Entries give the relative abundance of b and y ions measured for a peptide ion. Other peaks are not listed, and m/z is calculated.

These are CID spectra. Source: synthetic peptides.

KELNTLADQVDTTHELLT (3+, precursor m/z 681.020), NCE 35
233.150 3 y2
507.267 3 b9²⁺
556.801 3 b10²⁺
586.320 1 b5
612.335 4 y5
614.314 2 b11²⁺
664.838 2 b12²⁺
671.828 5 y12²⁺
699.404 2 b6
770.441 4 b7
783.892 3 b14²⁺
835.915 3 y15²⁺
848.413 12 b15²⁺
885.468 3 b8
892.457 2 y16²⁺
904.955 46 b16²⁺
929.457 2 y8
961.497 100 b17²⁺
1013.526 3 b9
1112.595 2 b10

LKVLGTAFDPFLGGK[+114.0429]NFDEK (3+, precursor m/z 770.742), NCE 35
242.186 7 b2
256.184 2 b5²⁺
276.155 9 y2
341.255 10 b3
342.226 4 b7²⁺
391.182 4 y3
415.760 3 b8²⁺
447.719 6 y6²⁺
454.339 9 b4
473.274 5 b9²⁺
476.230 8 y7²⁺
504.741 9 y8²⁺
511.360 6 b5
521.800 7 b10²⁺
538.251 5 y4
561.283 16 y9²⁺
595.334 8 b11²⁺
612.408 6 b6
634.817 16 y10²⁺
651.876 11 b12²⁺
652.294 17 y5
680.387 7 b13²⁺
683.445 100 b7
708.898 11 b14²⁺
740.857 19 y12²⁺
814.391 17 y13²⁺
829.967 11 b15²⁺
830.513 12 b8
849.910 11 y14²⁺
886.988 5 b16²⁺
894.432 6 y6
900.434 14 y15²⁺
928.944 34 y16²⁺
945.540 48 b9
951.453 17 y7
960.523 9 b17²⁺
985.486 45 y17²⁺
1008.474 45 y8
1018.036 19 b18²⁺
1035.021 77 y18²⁺
1042.593 10 b10
1082.557 12 b19²⁺
1099.068 5 y19²⁺
1121.559 8 y9
1189.662 11 b11
1268.627 2 y10
1302.746 5 b12
1359.767 1 b13
1365.680 12 y11
1480.707 1 y12

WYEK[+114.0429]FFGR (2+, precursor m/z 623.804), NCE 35
232.140 19 y2
350.150 17 b2
379.209 43 y3
434.703 2 b5²⁺
449.233 6 y6²⁺
479.193 16 b3
526.277 57 y4
530.764 17 y7²⁺
536.748 5 b7²⁺
721.330 19 b4
768.415 40 y5
868.399 14 b5
897.458 100 y6
1015.467 18 b6
1060.521 12 y7
1072.489 8 b7